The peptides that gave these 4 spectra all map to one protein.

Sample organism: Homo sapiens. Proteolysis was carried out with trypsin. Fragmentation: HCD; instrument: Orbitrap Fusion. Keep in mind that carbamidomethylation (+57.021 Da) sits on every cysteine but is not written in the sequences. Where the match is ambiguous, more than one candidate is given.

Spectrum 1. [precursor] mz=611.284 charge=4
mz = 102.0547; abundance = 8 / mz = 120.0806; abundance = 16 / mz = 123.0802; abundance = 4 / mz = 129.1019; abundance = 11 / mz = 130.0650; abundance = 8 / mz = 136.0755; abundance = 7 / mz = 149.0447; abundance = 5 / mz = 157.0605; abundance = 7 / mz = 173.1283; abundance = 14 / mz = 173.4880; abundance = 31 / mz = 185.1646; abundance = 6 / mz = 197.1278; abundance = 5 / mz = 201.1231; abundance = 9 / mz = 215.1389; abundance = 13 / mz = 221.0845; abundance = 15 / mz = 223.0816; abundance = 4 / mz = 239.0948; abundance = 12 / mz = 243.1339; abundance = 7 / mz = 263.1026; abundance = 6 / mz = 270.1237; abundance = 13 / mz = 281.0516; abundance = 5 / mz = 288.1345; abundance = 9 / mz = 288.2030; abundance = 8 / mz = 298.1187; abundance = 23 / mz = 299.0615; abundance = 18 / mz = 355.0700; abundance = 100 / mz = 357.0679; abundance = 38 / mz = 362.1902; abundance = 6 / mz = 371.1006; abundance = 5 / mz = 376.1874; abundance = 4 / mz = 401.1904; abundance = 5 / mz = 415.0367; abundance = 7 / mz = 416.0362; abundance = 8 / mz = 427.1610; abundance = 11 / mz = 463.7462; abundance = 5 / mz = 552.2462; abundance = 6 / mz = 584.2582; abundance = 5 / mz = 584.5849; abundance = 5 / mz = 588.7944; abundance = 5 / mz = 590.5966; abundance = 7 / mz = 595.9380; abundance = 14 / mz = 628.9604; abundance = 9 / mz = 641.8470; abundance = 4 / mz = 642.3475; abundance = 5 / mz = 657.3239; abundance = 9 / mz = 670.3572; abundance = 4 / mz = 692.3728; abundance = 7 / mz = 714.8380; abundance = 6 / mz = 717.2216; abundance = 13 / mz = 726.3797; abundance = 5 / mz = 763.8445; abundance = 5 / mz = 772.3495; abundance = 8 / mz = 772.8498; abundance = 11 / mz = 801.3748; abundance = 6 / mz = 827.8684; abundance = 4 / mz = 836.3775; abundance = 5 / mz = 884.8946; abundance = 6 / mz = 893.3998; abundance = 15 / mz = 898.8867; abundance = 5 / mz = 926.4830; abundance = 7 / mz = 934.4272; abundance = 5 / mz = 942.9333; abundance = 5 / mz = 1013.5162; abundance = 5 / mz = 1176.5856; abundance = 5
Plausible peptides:
* EWEIVNQDN[+0.9840]HYSPHFQEIR (95%)
Annotated peaks: 102.05 -> a1 | 120.08 -> F immonium | 136.08 -> Y immonium | 288.13 -> a2 | 288.20 -> y2 | 298.12 -> b2-H2O | 427.16 -> b3-H2O | 463.75 -> y7 2+ | 584.26 -> b14 3+ | 588.79 -> y9 2+ | 595.94 -> y14 3+ | 628.96 -> y15 3+ | 657.32 -> b5 | 692.37 -> y5 | 714.84 -> y11 2+ | 763.84 -> y12-NH3 2+ | 772.35 -> y12 2+ | 772.85 -> y12 2+ M+1 | 827.87 -> y13-NH3 2+ | 836.38 -> y13 2+ | 884.89 -> y14-NH3 2+ | 893.40 -> y14 2+ | 926.48 -> y7 | 934.43 -> y15-NH3 2+ | 942.93 -> y15 2+ | 1013.52 -> y8 | 1176.59 -> y9

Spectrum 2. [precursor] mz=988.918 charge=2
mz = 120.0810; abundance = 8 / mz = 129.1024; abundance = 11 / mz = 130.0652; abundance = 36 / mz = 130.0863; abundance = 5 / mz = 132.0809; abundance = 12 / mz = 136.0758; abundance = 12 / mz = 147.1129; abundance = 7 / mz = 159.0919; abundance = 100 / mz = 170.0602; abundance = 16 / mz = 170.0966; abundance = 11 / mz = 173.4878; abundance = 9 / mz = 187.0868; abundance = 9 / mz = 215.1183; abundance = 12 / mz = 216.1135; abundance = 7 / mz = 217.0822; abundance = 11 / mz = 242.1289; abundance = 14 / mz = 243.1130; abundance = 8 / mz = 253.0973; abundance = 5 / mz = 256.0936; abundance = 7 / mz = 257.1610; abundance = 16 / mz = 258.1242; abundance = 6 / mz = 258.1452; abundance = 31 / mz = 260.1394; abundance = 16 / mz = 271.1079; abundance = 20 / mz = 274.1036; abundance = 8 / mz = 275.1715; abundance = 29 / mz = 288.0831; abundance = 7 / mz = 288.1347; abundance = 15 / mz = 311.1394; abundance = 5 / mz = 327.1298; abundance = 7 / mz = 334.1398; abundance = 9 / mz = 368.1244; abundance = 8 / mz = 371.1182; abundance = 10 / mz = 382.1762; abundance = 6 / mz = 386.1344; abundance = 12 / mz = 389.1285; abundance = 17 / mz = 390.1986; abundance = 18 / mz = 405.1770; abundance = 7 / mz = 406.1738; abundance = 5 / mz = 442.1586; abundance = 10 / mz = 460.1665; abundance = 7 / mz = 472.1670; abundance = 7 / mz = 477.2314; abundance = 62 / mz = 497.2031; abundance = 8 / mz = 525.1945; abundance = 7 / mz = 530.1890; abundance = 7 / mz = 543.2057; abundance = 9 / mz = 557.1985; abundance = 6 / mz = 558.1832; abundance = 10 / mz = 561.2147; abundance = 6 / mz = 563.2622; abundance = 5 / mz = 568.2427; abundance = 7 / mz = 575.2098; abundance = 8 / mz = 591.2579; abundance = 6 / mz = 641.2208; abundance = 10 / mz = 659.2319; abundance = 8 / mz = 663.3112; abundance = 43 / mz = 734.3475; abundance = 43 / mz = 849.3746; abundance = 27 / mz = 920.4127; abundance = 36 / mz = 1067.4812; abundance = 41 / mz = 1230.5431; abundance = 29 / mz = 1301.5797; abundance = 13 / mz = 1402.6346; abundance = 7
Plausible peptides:
* WTDGDTAYFADAWSDQK (99%)
Annotated peaks: 120.08 -> F immonium | 129.10 -> y1-H2O | 130.09 -> y1-NH3 | 136.08 -> Y immonium | 147.11 -> y1 | 159.09 -> W immonium | 217.08 -> internal-TD | 256.09 -> internal-TDG-H2O | 257.16 -> y2-H2O | 258.12 -> internal-AW | 258.15 -> y2-NH3 | 260.14 -> a2 | 274.10 -> internal-TDG | 275.17 -> y2 | 288.08 -> internal-DGD | 288.13 -> b2 | 311.14 -> internal-YF | 334.14 -> internal-FAD | 382.18 -> internal-AYF | 389.13 -> internal-TDGD | 390.20 -> y3 | 405.18 -> internal-FADA | 477.23 -> y4 | 497.20 -> internal-YFAD | 557.20 -> b5-H2O | 575.21 -> b5 | 663.31 -> y5 | 734.35 -> y6 | 849.37 -> y7 | 920.41 -> y8 | 1067.48 -> y9 | 1230.54 -> y10 | 1301.58 -> y11 | 1402.63 -> y12

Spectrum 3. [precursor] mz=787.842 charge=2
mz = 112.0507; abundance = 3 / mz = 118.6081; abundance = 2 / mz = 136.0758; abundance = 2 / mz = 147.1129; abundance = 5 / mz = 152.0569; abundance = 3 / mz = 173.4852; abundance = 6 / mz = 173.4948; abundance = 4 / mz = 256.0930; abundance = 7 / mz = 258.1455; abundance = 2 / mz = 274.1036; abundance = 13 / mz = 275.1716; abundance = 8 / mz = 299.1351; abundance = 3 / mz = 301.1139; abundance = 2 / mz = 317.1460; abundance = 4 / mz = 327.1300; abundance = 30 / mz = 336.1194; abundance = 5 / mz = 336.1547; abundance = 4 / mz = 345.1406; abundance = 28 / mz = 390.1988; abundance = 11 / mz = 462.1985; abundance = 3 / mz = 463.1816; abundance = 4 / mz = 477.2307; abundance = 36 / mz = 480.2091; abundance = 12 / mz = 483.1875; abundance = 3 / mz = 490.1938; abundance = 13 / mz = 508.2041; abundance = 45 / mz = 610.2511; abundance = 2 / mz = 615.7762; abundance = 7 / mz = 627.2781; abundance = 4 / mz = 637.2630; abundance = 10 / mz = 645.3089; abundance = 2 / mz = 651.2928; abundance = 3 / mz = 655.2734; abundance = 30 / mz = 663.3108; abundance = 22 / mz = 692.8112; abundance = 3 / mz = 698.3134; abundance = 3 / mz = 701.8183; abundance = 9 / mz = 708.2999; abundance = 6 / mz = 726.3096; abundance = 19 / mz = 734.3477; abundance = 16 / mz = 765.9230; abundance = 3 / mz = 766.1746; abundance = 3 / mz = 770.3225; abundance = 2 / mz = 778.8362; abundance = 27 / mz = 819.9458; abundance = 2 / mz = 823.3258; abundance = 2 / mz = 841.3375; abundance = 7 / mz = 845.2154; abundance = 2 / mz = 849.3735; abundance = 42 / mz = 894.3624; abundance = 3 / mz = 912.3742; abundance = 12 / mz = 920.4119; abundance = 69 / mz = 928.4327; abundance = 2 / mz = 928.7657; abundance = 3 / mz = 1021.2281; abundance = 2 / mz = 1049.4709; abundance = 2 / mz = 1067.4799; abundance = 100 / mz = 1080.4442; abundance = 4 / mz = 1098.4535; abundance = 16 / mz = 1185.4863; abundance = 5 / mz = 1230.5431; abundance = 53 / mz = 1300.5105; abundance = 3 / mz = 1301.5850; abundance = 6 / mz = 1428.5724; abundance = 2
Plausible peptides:
* GDTAYFADAWSDQK (99%)
Annotated peaks: 136.08 -> Y immonium | 147.11 -> y1 | 256.09 -> b3-H2O | 258.15 -> y2-NH3 | 274.10 -> b3 | 275.17 -> y2 | 317.15 -> a4 | 327.13 -> b4-H2O | 336.15 -> internal-TAY | 345.14 -> b4 | 390.20 -> y3 | 477.23 -> y4 | 480.21 -> a5 | 490.19 -> b5-H2O | 508.20 -> b5 | 615.78 -> y10 2+ | 627.28 -> a6 | 637.26 -> b6-H2O | 651.29 -> y11 2+ | 655.27 -> b6 | 663.31 -> y5 | 692.81 -> y12-H2O 2+ | 698.31 -> a7 | 701.82 -> y12 2+ | 708.30 -> b7-H2O | 726.31 -> b7 | 734.35 -> y6 | 778.84 -> p-H2O 2+ | 823.33 -> b8-H2O | 841.34 -> b8 | 849.37 -> y7 | 894.36 -> b9-H2O | 912.37 -> b9 | 920.41 -> y8 | 1049.47 -> y9-H2O | 1067.48 -> y9 | 1080.44 -> b10-H2O | 1098.45 -> b10 | 1185.49 -> b11 | 1230.54 -> y10 | 1300.51 -> b12 | 1301.59 -> y11 | 1428.57 -> b13

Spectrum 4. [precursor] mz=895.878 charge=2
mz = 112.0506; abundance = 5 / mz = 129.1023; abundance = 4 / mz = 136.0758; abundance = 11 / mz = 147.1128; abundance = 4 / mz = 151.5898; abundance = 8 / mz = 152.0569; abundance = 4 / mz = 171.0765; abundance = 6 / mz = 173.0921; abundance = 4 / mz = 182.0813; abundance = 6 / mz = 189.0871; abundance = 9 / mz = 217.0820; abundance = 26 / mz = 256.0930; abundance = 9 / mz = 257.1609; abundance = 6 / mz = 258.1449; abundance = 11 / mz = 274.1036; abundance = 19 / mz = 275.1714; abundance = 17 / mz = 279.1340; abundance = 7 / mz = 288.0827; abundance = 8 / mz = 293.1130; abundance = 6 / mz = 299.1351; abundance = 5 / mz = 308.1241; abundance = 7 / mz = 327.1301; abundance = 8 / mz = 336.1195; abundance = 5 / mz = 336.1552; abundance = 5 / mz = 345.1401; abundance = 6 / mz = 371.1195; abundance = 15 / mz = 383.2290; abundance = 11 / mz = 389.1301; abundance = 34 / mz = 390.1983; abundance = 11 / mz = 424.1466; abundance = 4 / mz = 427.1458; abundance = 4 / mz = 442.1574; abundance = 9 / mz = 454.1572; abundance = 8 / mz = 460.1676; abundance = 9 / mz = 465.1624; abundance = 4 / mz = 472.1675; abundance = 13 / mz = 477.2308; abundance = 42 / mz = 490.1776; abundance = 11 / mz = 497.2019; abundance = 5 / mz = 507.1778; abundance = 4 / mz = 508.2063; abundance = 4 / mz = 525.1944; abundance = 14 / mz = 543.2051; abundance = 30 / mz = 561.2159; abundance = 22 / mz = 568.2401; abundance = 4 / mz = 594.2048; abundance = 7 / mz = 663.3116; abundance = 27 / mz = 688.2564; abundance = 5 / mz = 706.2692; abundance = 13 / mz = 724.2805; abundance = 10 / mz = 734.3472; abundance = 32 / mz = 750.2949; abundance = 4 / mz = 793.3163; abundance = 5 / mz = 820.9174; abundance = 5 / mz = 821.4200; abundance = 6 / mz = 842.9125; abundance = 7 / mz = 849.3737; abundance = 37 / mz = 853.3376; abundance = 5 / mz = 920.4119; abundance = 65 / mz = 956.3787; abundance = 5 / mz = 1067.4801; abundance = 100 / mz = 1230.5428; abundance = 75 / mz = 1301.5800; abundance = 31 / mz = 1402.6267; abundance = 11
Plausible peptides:
* TDGDTAYFADAWSDQK (99%)
Annotated peaks: 129.10 -> y1-H2O | 136.08 -> Y immonium | 147.11 -> y1 | 173.09 -> internal-TA | 189.09 -> a2 | 217.08 -> b2 | 256.09 -> b3-H2O | 257.16 -> y2-H2O | 258.14 -> y2-NH3 | 274.10 -> b3 | 275.17 -> y2 | 288.08 -> internal-DGD | 336.16 -> internal-TAY | 345.14 -> internal-GDTA | 371.12 -> b4-H2O | 389.13 -> b4 | 390.20 -> y3 | 472.17 -> b5-H2O | 477.23 -> y4 | 490.18 -> b5 | 497.20 -> internal-YFAD | 543.21 -> b6-H2O | 561.22 -> b6 | 663.31 -> y5 | 706.27 -> b7-H2O | 724.28 -> b7 | 734.35 -> y6 | 849.37 -> y7 | 853.34 -> b8-H2O | 920.41 -> y8 | 1067.48 -> y9 | 1230.54 -> y10 | 1301.58 -> y11 | 1402.63 -> y12

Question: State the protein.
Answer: Dopamine beta-hydroxylase (DBH, P09172).

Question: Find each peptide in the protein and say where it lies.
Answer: WTDGDTAYFADAWSDQK (104-120), TDGDTAYFADAWSDQK (105-120), GDTAYFADAWSDQK (107-120), EWEIVNQDNHYSPHFQEIR (430-448).

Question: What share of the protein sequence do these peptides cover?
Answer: The covered part amounts to 36 of 617 residues (6%).